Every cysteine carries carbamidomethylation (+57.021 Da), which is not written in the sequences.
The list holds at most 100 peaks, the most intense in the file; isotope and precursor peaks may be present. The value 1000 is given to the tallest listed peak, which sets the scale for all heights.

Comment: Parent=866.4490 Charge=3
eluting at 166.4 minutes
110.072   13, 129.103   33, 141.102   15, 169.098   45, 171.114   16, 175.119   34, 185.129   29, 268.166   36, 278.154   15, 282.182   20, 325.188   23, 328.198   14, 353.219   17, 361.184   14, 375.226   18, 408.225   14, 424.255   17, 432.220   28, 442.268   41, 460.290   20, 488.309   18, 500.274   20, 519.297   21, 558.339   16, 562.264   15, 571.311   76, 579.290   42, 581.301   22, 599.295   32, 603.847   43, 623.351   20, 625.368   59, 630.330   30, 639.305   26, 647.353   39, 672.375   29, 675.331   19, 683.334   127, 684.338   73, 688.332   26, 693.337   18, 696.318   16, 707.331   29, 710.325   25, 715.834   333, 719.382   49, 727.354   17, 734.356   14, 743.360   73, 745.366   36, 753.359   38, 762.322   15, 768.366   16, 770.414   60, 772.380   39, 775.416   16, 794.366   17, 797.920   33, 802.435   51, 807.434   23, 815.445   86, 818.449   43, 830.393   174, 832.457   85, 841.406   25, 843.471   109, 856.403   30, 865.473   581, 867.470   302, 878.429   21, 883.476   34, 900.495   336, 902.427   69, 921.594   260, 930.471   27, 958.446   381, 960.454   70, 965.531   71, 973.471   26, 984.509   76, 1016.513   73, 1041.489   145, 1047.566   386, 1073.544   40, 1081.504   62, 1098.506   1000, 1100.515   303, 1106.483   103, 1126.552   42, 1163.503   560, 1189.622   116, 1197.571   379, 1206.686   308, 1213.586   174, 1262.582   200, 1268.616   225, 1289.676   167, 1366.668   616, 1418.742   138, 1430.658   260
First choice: LGAGGPLGM(ox)SHPYHPGSNLLHLLDK (90%)
Calculated mass: 2596.3220 Da; Intensity explained: 7%; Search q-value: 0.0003; Protein match: Polypyrimidine track-binding protein, putative (BN1205_084070, B9PTG9); Location: 202-226; Taxon: Toxoplasma gondii; Residues the ladder does not order: L1-G2, A3-L7, M9-H11, P12-Y13, P15-L20, L23-K25
Fragment assignments:
375.226,y3+
488.309,y4+
625.368,y5+
1206.686,y11+
603.847,y11++
672.375,y12++
802.435,y14++
1016.513,y18++
171.114,b2+
623.351,b8+
129.103,y1-H2O+
984.509,y18-CH4SO++
110.072,immonium H
Further peaks fit a co-eluting peptide: IAKEEIFGPVQQIMK, 2+, precursor 865.98. Ions: b2+ 185.129, y2+ 278.154, b4+ 442.268, y4+ 519.297, b5+ 571.311, y5+ 647.353, y7+ 843.471, y8+ 900.495, y9+ 1047.566, y12+ 1418.742

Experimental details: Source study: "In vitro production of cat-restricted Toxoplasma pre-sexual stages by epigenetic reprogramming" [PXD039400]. Species in the dataset: Homo sapiens and Toxoplasma gondii RH. The peptides result from digestion with trypsin. Mass spectrometer used: Q Exactive HF.